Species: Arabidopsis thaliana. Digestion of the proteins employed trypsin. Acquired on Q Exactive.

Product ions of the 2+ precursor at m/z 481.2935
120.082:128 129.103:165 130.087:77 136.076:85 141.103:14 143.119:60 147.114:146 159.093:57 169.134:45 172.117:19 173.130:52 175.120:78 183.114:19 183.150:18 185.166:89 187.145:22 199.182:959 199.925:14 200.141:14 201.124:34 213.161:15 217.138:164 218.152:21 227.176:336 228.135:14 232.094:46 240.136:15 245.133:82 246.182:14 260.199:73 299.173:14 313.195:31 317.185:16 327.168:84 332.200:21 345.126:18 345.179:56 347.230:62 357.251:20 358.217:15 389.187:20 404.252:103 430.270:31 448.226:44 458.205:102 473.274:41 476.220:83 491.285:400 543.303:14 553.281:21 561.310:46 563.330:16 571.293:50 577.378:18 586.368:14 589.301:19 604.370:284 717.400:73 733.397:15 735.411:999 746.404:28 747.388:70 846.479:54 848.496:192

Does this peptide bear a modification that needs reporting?
None to report.

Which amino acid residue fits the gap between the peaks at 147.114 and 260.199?
The gap equals 113.085 and corresponds to leucine or isoleucine (L/I), which has a residue mass of 113.084.

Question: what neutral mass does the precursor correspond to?
The m/z less the proton mass (1.00728), all multiplied by 2, is 960.572 Da.

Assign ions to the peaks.
147.114 y(1) +K; 260.199 y(2) +I; 347.230 y(3) +S; 404.252 y(4) +G; 491.285 y(5) +S; 604.370 y(6) +I; 735.411 y(7) +M; 848.496 y(8) +I; 227.176 b(2) +II; 358.217 b(3) +M; 129.103 y(1)-18; 130.087 y(1)-17; 473.274 y(5)-18; 717.400 y(7)-18; 199.182 a(2); 173.130 internal IS-28; 183.114 internal IS-18; 201.124 internal IS; 217.138 internal IM-28; 232.094 internal SGS; 245.133 internal IM; 345.179 internal ISGS; 389.187 internal MISG

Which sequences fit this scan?
* IIMISGSIK (prob. 99%)

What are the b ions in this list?
b2 and b3.

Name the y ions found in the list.
y1, y2, y3, y4, y5, y6, y7 and y8.